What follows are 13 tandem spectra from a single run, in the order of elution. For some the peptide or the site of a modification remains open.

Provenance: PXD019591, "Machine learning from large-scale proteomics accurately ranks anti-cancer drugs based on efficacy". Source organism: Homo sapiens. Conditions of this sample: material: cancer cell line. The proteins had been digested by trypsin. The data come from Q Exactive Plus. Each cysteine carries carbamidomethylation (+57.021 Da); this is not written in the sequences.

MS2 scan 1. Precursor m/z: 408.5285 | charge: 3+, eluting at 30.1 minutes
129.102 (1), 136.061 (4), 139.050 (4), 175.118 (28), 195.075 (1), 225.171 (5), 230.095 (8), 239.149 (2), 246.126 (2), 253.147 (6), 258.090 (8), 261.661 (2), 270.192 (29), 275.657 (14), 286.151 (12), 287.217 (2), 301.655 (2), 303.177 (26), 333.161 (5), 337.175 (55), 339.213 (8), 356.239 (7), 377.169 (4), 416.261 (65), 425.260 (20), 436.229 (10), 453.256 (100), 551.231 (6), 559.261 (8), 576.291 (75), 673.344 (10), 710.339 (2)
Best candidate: RLS[+79.9663]NPCIQR
Confidence in the match: very high, 99%
Competing matches: none found
Calculated mass: 1222.5642 Da; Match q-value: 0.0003
Peak assignments:
453.256: b4-H3PO4
576.291: y4
416.261: y3
337.175: y5²⁺
270.192: b2
175.118: y1
303.177: y2
275.657: b5-H3PO4²⁺
286.151: y2-NH3
673.344: y5
230.095: internal PC-CO
339.213: b3-H3PO4
559.261: y4-NH3
258.090: internal PC
551.231: b4
710.339: b6-H3PO4

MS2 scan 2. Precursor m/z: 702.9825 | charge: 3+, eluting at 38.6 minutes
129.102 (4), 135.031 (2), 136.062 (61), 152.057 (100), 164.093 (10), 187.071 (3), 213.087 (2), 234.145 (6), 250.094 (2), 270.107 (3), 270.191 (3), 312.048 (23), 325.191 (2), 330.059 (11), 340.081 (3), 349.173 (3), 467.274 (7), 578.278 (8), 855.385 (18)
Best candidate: RLS[+79.9663]QISAGETEYNTQDSK
Confidence in the match: moderate, 70%
Competing matches: RLSQIS[+79.9663]AGETEYNTQDSK - very low, 10%; RLSQISAGET[+79.9663]EYNTQDSK - very low, 5%
Localization is not certain.
Peak assignments (best match):
855.385: y7
578.278: y5
467.274: b4-H3PO4
234.145: y2
129.102: y1-H2O
270.191: b2
349.173: y3

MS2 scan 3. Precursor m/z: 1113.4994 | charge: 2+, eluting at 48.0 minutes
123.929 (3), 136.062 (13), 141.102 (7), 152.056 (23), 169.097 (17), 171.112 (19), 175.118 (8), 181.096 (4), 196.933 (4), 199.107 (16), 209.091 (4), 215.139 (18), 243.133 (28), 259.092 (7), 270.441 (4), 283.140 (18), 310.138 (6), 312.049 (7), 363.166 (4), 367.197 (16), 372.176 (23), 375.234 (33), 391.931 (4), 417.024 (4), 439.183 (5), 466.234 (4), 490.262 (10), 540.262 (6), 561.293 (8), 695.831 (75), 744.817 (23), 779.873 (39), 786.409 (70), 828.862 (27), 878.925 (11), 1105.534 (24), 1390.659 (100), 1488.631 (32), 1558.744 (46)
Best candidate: LEEPTPAPSTSYS[+79.9663]PQADSLR
Confidence in the match: high, 90%
Competing matches: LEEPTPAPSTS[+79.9663]YSPQADSLR - very low, 10%
Localization is not certain.
Calculated mass: 2224.9889 Da
Peak assignments (best match):
1390.659: y13-H3PO4
695.831: y13-H3PO4²⁺
786.409: y7
1558.744: y15-H3PO4
779.873: y15-H3PO4²⁺
375.234: y3
1488.631: y13
243.133: b2
828.862: y15²⁺
1105.534: y10-H3PO4
744.817: y13²⁺
372.176: b3
171.112: internal PT-CO
215.139: a2
169.097: internal PA
367.197: internal PTPA
199.107: internal PT
878.925: y17-H3PO4²⁺
490.262: y4
561.293: y5
175.118: y1
141.102: internal PA-CO
259.092: internal EE
439.183: internal STSY
181.096: internal PT-H2O

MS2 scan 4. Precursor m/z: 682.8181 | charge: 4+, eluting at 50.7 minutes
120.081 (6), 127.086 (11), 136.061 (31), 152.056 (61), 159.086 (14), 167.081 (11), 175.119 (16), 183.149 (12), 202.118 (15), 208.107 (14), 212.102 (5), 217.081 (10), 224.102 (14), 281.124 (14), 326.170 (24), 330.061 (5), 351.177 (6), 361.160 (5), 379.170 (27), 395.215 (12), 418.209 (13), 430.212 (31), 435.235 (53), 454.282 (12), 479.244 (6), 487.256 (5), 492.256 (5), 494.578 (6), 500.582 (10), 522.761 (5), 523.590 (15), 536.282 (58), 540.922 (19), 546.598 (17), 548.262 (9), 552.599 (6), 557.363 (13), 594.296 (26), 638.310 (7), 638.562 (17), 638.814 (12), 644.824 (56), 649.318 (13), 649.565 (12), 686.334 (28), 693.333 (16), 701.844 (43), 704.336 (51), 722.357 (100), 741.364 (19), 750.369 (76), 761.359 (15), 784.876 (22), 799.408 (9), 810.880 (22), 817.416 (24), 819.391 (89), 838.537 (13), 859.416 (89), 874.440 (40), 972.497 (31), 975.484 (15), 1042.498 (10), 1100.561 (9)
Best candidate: GPSHPLDLGTSS[+79.9663]PNTSQIHWTPYR
Confidence in the match: high, 95%
Competing matches: none found
Calculated mass: 2727.2442 Da
Peak assignments:
722.357: y5
859.416: y6
750.369: y12²⁺
536.282: y4
644.824: y10²⁺
435.235: y3
704.336: b7
701.844: y11²⁺
874.440: b9
972.497: y7
430.212: y6²⁺
379.170: b4
594.296: y9²⁺
817.416: b8
326.170: internal PLD
784.876: y13-H3PO4²⁺
741.364: y12-H2O²⁺
175.119: y1
693.333: y11-NH3²⁺
975.484: b10
224.102: b3-H2O
418.209: y3-NH3
127.086: a2
500.582: y12³⁺
799.408: b8-H2O
1100.561: y8
351.177: a4
479.244: b10-H2O²⁺
212.102: internal PN
361.160: b4-H2O
522.761: b11-H2O²⁺

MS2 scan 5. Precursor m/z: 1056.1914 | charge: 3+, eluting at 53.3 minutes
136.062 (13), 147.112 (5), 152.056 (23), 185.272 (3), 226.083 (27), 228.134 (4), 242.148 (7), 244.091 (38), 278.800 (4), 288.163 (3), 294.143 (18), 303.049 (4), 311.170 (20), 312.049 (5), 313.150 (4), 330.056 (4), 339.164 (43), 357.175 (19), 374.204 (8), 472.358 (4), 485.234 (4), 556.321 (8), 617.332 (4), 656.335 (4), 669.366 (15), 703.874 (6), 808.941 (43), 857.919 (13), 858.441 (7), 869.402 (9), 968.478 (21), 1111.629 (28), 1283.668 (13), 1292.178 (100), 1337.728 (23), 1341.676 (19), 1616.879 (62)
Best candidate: ENLQPQSSGVQGQVPIS[+79.9663]PEPLQRPEMLK
Confidence in the match: high, 90%
Competing matches: none found
Calculated mass: 3165.5530 Da; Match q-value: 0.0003
Peak assignments:
1616.879: y14-H3PO4
808.941: y14-H3PO4²⁺
339.164: b3-H2O
244.091: b2
1111.629: y9
226.083: b2-H2O
1337.728: y11
1341.676: y24²⁺
357.175: b3
669.366: y11²⁺
857.919: y14²⁺
556.321: y9²⁺
374.204: y3-NH3
242.148: internal LQ
703.874: y12-H3PO4²⁺
147.112: y1
617.332: y5
313.150: internal PQS
485.234: b4
228.134: internal NL

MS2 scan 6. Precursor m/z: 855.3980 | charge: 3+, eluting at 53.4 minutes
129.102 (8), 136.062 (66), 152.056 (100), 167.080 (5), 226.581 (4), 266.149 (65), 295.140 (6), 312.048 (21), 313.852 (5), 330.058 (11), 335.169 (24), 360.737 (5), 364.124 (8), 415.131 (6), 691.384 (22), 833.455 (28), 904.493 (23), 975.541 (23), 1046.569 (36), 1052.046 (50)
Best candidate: S[+79.9663]PVS[+79.9663]PQLQQQHQAAAAAFLQQR
Confidence in the match: high, 90%
Competing matches: none found
Calculated mass: 2563.1734 Da; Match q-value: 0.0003
Peak assignments:
266.149: b3-H3PO4
1052.046: y19-H3PO4²⁺
1046.569: y10
833.455: y7
904.493: y8
691.384: y5
364.124: b3
167.080: b2-H3PO4

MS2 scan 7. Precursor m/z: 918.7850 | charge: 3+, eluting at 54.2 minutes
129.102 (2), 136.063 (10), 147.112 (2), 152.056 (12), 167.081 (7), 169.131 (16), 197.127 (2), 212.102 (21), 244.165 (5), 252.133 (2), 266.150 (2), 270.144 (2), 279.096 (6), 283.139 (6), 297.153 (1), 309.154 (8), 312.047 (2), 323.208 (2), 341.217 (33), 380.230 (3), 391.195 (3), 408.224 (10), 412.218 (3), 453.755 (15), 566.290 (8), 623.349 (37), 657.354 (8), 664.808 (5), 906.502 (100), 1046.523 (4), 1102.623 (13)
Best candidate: YDIPATAATATS[+79.9663]PTPNPVPSVPANPPK
Confidence in the match: low, 50%
Competing matches: YDIPATAATATSPT[+79.9663]PNPVPSVPANPPK - very low, 20%; YDIPATAATAT[+79.9663]SPTPNPVPSVPANPPK - very low, 5%; YDIPAT[+79.9663]AATATSPTPNPVPSVPANPPK - very low, 5%
Localization is not certain.
Peak assignments (best match):
906.502: y9
623.349: y6
341.217: y3
212.102: internal PN
453.755: y9²⁺
1102.623: y11
408.224: internal PNPV
309.154: internal PNP
566.290: internal PSVPAN
279.096: b2
283.139: internal PAN
244.165: y2
412.218: internal PATAA
129.102: y1-H2O
270.144: internal PAT
147.112: y1
252.133: internal PAT-H2O
197.127: internal PV
323.208: y3-H2O

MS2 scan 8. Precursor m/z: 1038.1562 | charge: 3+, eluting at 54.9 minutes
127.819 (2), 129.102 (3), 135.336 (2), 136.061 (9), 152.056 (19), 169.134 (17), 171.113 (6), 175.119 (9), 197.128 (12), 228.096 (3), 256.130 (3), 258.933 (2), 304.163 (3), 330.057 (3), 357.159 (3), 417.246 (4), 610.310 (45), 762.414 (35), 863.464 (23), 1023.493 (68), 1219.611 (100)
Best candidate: VSGTLDT[+79.9663]PEKTVDSQGPTPVCTPTFLER
Confidence in the match: very low, 35%
Competing matches: VSGTLDTPEKTVDS[+79.9663]QGPTPVCTPTFLER - very low, 15%; VS[+79.9663]GTLDTPEKTVDSQGPTPVCTPTFLER - very low, 10%; VSGTLDTPEKTVDSQGPT[+79.9663]PVCTPTFLER - very low, 10%
Localization is not certain.
Peak assignments (best match):
1219.611: y10
1023.493: y8
610.310: y10²⁺
762.414: y6
863.464: y7
169.134: internal PV-CO
197.128: internal PV
175.119: y1
417.246: y3
256.130: internal GPT
304.163: y2
357.159: internal PVC

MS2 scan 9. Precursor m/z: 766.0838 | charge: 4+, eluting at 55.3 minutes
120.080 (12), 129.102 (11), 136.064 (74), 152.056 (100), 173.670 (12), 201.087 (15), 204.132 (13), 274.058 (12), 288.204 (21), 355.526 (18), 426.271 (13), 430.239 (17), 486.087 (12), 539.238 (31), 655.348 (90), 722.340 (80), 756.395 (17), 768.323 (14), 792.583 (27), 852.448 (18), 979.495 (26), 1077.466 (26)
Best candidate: AELGS[+79.9663]WSSQEHLEWEPACQTPQPSAR
Confidence in the match: very low, 20%
Competing matches: AELGSWS[+79.9663]SQEHLEWEPACQTPQPSAR - very low, 20%; AELGSWSS[+79.9663]QEHLEWEPACQTPQPSAR - very low, 15%
Localization is not certain.
Peak assignments (best match):
655.348: y6
430.239: y4
756.395: y7
201.087: b2

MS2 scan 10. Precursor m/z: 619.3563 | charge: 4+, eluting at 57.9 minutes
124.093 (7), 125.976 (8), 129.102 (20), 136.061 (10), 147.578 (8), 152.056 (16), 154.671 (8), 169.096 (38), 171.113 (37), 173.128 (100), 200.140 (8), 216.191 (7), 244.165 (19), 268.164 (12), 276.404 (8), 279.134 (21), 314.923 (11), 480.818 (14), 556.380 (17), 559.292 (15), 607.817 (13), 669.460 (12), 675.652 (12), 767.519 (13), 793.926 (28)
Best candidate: SLPTPAVLLS[+79.9663]PTKEPPPLLAKPK
Confidence in the match: very low, 30%
Competing matches: SLPT[+79.9663]PAVLLSPTKEPPPLLAKPK - very low, 15%; S[+79.9663]LPTPAVLLSPTKEPPPLLAKPK - very low, 10%
Localization is not certain.
Peak assignments (best match):
173.128: a2
129.102: y1-H2O
244.165: y2
556.380: y5
480.818: y9²⁺
669.460: y6
268.164: internal PAV

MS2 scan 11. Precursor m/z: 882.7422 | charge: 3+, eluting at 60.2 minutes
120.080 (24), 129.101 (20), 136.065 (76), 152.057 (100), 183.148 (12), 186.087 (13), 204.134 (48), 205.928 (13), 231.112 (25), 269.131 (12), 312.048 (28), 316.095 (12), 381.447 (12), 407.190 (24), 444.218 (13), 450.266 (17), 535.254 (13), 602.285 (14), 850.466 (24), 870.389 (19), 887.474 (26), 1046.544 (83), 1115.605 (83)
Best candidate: YGGPPPDSVYSGQQPS[+79.9663]VGTEIFVGK
Confidence in the match: low, 60%
Competing matches: none found
Peak assignments:
1115.605: y11-H3PO4
204.134: y2
120.080: immonium F
407.190: internal PPPD
850.466: y8
129.101: y1-H2O
870.389: b9
450.266: y4

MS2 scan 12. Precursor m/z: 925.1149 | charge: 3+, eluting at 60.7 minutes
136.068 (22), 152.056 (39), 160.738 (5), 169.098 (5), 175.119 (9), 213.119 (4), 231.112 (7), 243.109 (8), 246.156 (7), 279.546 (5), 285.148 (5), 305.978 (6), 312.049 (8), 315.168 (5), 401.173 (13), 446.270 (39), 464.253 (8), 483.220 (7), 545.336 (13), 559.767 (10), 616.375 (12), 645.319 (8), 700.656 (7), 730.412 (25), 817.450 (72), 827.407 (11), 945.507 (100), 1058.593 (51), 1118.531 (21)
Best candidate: EDRPIS[+79.9663]FYQLGSNQLQSNAVSLAR
Confidence in the match: high, 90%
Competing matches: EDRPISFYQLGS[+79.9663]NQLQSNAVSLAR - very low, 10%
Localization is not certain.
Calculated mass: 2772.3232 Da; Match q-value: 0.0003
Peak assignments (best match):
945.507: y9
817.450: y8
1058.593: y10
446.270: y4
730.412: y7
1118.531: b9-H3PO4
545.336: y5
401.173: b3
616.375: y6
827.407: b7-H3PO4
559.767: b9-H3PO4²⁺
175.119: y1
243.109: internal NQ
464.253: y9-H2O²⁺
246.156: y2

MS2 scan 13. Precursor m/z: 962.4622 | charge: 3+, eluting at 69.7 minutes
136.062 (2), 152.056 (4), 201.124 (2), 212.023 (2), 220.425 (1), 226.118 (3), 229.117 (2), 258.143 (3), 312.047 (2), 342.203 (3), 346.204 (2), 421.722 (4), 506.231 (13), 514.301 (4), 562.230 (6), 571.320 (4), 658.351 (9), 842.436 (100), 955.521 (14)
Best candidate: EHGS[+79.9663]LPQQTTLLDLMDALPSSGPAAQK
Confidence in the match: low, 50%
Competing matches: EHGSLPQQTT[+79.9663]LLDLMDALPSSGPAAQK - very low, 20%; EHGSLPQQT[+79.9663]TLLDLMDALPSSGPAAQK - very low, 20%
Localization is not certain.
Peak assignments (best match):
842.436: y9
955.521: y10
506.231: b5-H3PO4
658.351: y7
514.301: y5
571.320: y6
421.722: y9²⁺
342.203: internal LLD
258.143: y2-NH3
226.118: internal PQ
229.117: internal LD
201.124: internal LD-CO